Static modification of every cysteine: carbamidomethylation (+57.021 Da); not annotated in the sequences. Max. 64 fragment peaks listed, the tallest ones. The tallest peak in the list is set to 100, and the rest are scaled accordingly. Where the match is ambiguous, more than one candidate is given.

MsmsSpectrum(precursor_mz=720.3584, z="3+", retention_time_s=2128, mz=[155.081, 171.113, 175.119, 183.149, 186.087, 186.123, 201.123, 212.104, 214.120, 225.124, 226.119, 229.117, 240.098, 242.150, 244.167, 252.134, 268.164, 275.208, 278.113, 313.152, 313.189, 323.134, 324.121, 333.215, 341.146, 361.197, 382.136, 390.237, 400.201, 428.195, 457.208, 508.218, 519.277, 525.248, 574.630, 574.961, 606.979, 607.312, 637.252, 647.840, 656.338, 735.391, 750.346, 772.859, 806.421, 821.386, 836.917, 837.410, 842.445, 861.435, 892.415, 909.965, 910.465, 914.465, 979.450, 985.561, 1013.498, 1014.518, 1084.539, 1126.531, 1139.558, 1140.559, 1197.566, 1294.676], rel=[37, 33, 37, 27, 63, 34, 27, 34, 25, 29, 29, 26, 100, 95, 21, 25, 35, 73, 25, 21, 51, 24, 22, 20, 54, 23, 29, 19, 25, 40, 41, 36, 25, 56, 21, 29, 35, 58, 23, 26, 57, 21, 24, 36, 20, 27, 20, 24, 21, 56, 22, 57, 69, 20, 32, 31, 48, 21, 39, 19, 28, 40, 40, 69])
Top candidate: [-17.0265]-QQTPPGLCPLAGNSVHEDKK - 0.99
Chemical formula: C92H147N27O31S; Monoisotopic mass: 2158.0477 Da; Matched intensity: 52%; Residues whose order the peaks leave open: Q1-Q2, P5-C8, P9-L10, G12-N13, S14-V15
Fragment ions: 240.098 = b2+, 242.150 = internal LAG, 275.208 = y2+, 910.465 = y17++ M+1, 1294.676 = y12+, 607.312 = y17+++ M+1, 656.338 = y5+, 909.965 = y17++, 525.248 = internal PPGLC, 861.435 = y16++, 341.146 = b3+, 1013.498 = y9+, 428.195 = internal PGLC, 1084.539 = y10+, 606.979 = y17+++, 268.164 = internal PGL, 212.104 = a2+, 382.136 = internal HED, 647.840 = y12++, 252.134 = internal PPG, 519.277 = y4+, 323.134 = b3-H2O+, 324.121 = b3-NH3+, 313.152 = a3+, 842.445 = y7+, 390.237 = y3+

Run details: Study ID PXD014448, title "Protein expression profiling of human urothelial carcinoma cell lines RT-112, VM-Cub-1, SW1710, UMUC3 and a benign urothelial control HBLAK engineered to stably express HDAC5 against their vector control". The sample analysed here came from Homo sapiens. The study examines how stable lentiviral overexpression of HDAC5 changes the proteome of four urothelial carcinoma cell lines (RT112, VM-Cub-1, SW1710, UM-UC-3), each compared with its vector-only control. A benign immortalized urothelial cell line (HBLAK) with vector only was included as a non-cancerous reference. Conditions of this sample: strain: UM-UC-3; material: cultured cells; genotype: HDAC5 overexpression (lentiviral); health: urothelial carcinoma; medium: DMEM GlutaMAX with 10% fetal calf serum. For digestion, trypsin was used. The measurements used Q Exactive as the mass spectrometer and HCD for fragmentation.